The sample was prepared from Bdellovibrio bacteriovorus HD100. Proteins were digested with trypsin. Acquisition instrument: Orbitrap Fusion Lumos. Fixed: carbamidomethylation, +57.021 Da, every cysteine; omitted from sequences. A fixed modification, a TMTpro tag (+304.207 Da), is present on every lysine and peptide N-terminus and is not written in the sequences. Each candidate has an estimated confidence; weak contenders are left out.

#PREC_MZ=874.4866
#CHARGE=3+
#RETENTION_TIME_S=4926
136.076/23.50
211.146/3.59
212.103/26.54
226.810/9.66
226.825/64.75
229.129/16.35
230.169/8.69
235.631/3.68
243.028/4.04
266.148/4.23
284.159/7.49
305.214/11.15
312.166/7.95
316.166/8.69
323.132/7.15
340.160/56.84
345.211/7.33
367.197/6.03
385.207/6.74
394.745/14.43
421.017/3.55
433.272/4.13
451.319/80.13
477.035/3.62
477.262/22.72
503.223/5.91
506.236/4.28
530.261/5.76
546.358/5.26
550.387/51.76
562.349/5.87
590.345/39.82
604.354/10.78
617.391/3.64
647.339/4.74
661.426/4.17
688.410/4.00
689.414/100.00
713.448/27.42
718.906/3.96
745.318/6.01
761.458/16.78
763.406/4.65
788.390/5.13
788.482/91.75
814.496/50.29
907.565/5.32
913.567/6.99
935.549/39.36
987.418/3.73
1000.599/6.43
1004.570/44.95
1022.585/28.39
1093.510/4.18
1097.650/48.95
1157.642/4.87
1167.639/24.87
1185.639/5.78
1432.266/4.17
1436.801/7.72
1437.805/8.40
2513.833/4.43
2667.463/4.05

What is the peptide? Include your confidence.
GDIVVFSYPNQPSVTYVK (0.99)

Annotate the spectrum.
451.319 (y1); 550.387 (y2); 713.448 (y3); 814.496 (y4); 913.567 (y5); 1000.599 (y6); 1097.650 (y7); 1436.801 (y10); 718.906 (y10^2+); 477.262 (b2); 590.345 (b3); 689.414 (b4); 788.482 (b5); 935.549 (b6); 1022.585 (b7); 1185.639 (b8); 604.354 (y8-H2O^2+); 1004.570 (b7-H2O); 1167.639 (b8-H2O); 562.349 (a3); 212.103 (internal PN); 266.148 (internal PSV-H2O); 284.159 (internal PSV); 340.160 (internal PNQ); 385.207 (internal PSVT); 503.223 (internal YPNQ); 647.339 (internal PSVTYV); 136.076 (Imm-Y); 305.214 (intact tag); 1437.805 (y10 isotope)

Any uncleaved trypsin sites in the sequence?
Zero.